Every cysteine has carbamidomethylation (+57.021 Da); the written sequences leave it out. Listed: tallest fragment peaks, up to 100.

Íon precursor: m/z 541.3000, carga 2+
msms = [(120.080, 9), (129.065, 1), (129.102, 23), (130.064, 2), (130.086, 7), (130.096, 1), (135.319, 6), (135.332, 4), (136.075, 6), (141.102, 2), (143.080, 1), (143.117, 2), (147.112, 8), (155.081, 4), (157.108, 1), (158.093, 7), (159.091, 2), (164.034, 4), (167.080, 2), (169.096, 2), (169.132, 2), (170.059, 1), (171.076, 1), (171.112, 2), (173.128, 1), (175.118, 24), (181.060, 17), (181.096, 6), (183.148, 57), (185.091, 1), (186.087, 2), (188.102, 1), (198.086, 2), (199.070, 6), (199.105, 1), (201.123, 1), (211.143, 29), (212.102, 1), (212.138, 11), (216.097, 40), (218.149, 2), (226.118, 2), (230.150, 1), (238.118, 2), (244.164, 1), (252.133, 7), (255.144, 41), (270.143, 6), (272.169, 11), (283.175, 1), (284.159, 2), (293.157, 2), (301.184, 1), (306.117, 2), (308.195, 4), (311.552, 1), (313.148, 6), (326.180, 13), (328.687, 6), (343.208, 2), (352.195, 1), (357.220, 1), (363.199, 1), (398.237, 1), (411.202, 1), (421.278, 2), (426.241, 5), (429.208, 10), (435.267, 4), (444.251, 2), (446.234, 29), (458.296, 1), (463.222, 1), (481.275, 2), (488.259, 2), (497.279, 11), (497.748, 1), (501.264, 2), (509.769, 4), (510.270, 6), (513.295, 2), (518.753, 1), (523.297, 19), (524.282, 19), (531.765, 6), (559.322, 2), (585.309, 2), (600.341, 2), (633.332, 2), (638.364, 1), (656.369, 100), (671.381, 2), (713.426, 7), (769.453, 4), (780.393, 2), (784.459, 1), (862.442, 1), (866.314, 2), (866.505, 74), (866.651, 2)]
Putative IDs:
1) SQPLPIPSSR [99%]
PTMs: none
Chemical formula: C47H80N14O15
Monoisotopic mass: 1080.5928 Da
Error: -6.8 ppm
Share of listed intensity explained: 54%
Protein match: Growth factor receptor-bound protein 7 (Grb7, Q03160)
Taxon: Mus musculus
Observed mass: 1080.585 Da
Assigned peaks: 157.108 y1-H2O; 158.093 y1-NH3; 167.080 PS-H2O internal; 175.118 y1; 183.148 PL-CO internal; 185.091 PS internal; 188.102 a2; 198.086 b2-H2O; 199.070 b2-NH3; 211.143 PL internal; 216.097 b2; 226.118 QP internal; 308.195 PLP internal; 313.148 b3; 328.687 y6 2+; 421.278 PLPI internal; 429.208 y4-NH3; 446.234 y4; 559.322 y5; 638.364 y6-H2O; 656.369 y6; 769.453 y7; 866.505 y8

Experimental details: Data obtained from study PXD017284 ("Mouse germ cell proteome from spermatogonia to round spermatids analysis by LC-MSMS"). The sample is from Mus musculus. The digesting enzyme was trypsin. The fragmentation method was HCD, and the measurements were made on Q Exactive HF.